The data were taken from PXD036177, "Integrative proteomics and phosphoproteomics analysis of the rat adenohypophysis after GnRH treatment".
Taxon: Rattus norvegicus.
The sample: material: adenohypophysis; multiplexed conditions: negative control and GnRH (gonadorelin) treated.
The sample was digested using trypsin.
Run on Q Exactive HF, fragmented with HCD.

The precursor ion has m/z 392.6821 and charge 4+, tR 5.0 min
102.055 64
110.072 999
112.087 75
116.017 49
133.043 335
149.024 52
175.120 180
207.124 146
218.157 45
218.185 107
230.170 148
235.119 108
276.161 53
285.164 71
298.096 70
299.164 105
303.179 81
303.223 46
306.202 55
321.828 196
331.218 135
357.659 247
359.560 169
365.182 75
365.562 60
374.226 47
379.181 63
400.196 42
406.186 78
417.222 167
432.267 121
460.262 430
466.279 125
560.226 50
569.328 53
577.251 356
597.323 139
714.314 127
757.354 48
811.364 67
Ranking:
  [TMT6plex]-TEHC[Carbamidomethyl]PHC[Carbamidomethyl]NQR, 99%
PTMs: a TMT 6/10/11-plex tag on the N-terminus, carbamidomethylation on C4 and carbamidomethylation on C7 | Calculated monoisotopic mass: 1566.6983 Da | Mass error: +0.7 ppm | Share of listed intensity explained: 80% | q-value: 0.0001 | Protein's organism: Rattus norvegicus | Observed mass: 1566.699 Da
Peak identities: [(175.12, "y(1)"), (303.18, "y(2)"), (417.22, "y(3)"), (577.25, "y(4)"), (714.31, "y(5)"), (357.66, "y(5)++"), (811.36, "y(6)"), (406.19, "y(6)++"), (331.22, "b(1)"), (460.26, "b(2)"), (597.32, "b(3)"), (299.16, "b(3)++"), (757.35, "b(4)"), (379.18, "b(4)++"), (400.20, "y(3)-NH3"), (560.23, "y(4)-NH3"), (303.22, "a(1)"), (432.27, "a(2)"), (569.33, "a(3)"), (207.12, "int PH-CO"), (235.12, "int PH"), (298.10, "int HC[Carbamidomethyl]"), (102.06, "Imm-E"), (110.07, "Imm-H"), (112.09, "Imm-R-NH3"), (133.04, "Imm-C(cam)"), (230.17, "whole tag")]